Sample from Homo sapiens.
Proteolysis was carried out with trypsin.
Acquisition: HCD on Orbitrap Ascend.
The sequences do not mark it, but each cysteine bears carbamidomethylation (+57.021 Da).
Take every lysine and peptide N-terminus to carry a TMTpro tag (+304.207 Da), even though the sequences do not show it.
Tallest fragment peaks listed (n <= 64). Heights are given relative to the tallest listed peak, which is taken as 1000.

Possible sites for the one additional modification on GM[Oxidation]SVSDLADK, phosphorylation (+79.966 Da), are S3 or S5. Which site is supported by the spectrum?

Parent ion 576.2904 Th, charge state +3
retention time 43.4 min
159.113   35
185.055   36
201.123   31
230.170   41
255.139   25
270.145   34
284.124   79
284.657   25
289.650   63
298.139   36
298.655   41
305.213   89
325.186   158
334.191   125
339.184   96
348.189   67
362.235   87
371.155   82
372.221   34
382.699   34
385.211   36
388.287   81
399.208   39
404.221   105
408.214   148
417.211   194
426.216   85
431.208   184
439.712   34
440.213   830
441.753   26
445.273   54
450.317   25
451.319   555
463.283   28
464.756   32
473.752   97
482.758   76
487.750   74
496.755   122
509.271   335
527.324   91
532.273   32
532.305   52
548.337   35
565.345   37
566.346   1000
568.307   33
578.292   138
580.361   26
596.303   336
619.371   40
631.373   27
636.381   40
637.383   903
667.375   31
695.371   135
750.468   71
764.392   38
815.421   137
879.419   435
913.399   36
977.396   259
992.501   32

S5, not S3, is consistent with b3 at 596.303 and b4 at 695.371. S5 is the modified position, so the peptide reads GM[Oxidation]SVS[Phospho]DLADK.

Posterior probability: 99%
Annotation:
566.346 y2
637.383 y3
451.319 y1
879.419 b6-H3PO4
596.303 b3
509.271 b2
977.396 b6
578.292 b3-H2O
695.371 b4
305.213 cleaved tag
362.235 b1
750.468 y4
445.273 b2-CH4SO
532.305 b3-CH4SO
619.371 y3-H2O
764.392 b5-H3PO4
913.399 b6-CH4SO
548.337 y2-H2O
568.307 a3
992.501 b7-H3PO4
667.375 a4
631.373 b4-CH4SO